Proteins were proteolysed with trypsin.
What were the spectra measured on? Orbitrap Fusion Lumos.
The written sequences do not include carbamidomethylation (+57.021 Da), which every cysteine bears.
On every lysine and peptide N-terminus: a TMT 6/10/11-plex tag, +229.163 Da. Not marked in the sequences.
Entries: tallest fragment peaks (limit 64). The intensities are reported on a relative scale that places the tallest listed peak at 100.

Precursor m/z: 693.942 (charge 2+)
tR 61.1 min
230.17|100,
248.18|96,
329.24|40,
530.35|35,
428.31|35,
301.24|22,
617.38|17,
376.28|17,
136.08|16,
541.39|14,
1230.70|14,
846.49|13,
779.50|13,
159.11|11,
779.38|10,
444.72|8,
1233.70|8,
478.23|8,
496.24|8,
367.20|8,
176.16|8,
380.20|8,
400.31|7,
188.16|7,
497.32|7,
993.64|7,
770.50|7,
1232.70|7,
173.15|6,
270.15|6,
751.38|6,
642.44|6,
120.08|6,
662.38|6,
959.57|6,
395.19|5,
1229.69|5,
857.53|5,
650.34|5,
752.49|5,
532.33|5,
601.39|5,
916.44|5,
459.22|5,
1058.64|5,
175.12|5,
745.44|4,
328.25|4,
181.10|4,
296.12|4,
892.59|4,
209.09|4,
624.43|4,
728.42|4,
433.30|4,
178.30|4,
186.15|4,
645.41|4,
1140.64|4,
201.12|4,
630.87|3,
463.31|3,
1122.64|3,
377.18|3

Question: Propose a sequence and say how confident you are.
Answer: VVITQSPGK (firm)

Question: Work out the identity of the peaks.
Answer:
y1: 376.28
y2: 433.30
y3: 530.35
y4: 617.38
y5: 745.44
y6: 846.49
y7: 959.57
y8: 1058.64
b1: 329.24
b2: 428.31
b3: 541.39
b4: 642.44
b5: 770.50
b6: 857.53
y5-NH3: 728.42
b4-H2O: 624.43
b5-H2O: 752.49
a1: 301.24
a2: 400.31
cleaved tag: 230.17

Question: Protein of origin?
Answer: Transmembrane protein 185A (Tmem185a, A2AF53), residues 328 to 336; the same sequence is also encoded elsewhere (other genes: 1).

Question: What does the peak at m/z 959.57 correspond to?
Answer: m/z 959.57 represents y7, namely the last 7 residues (ITQSPGK), charge 1+.

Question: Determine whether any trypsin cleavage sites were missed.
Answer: Missed sites: 0.

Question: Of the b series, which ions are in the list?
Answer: b1, b2, b3, b4, b5 and b6.